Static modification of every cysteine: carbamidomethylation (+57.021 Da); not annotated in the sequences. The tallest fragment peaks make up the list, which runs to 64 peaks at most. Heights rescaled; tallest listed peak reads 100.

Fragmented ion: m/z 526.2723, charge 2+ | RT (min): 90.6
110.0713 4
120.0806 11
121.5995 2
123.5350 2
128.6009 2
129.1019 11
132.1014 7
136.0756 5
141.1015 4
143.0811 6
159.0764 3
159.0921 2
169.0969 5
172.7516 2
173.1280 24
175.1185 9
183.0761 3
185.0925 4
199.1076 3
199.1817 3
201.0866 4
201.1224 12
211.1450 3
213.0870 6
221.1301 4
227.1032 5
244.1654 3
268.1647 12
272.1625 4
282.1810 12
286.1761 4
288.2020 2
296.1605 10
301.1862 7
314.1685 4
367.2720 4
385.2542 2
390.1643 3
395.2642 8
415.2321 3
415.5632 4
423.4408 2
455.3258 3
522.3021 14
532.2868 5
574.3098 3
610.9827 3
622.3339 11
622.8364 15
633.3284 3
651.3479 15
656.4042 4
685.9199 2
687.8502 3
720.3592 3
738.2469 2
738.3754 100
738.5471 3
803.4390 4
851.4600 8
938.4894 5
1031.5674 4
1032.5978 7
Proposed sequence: [Acetyl]-ASISEYALR (prob. 0.99)
Modifications: acetylation on the N-terminus; Theoretical neutral mass: 1050.5346 Da; Precursor mass error: -4.3 ppm; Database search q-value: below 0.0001; Residues the ladder does not order: Y6-A7
Matched peaks: y1 +R 175.12, y2 +L 288.20, y4 +YA 522.30, y5 +E 651.35, y6 +S 738.38, y7 +I 851.46, y8 +S 938.49, b2 +[Acetyl]-AS 201.09, b3 +I 314.17, y5-18 633.33, y6-18 720.36, b2-18 183.08, b3-18 296.16, a3 286.18, internal SI-28 173.13, internal SI 201.12, immonium Y 136.08

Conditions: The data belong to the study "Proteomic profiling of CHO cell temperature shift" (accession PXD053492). Sample organism: Cricetulus griseus. Sample details: strain: CHO-K1 (monoclonal antibody producing); material: cells; medium: SFM-II; treatment: temperature shift to 31 °C. The protease here was trypsin. The measurements used Orbitrap Eclipse as the mass spectrometer and HCD for fragmentation.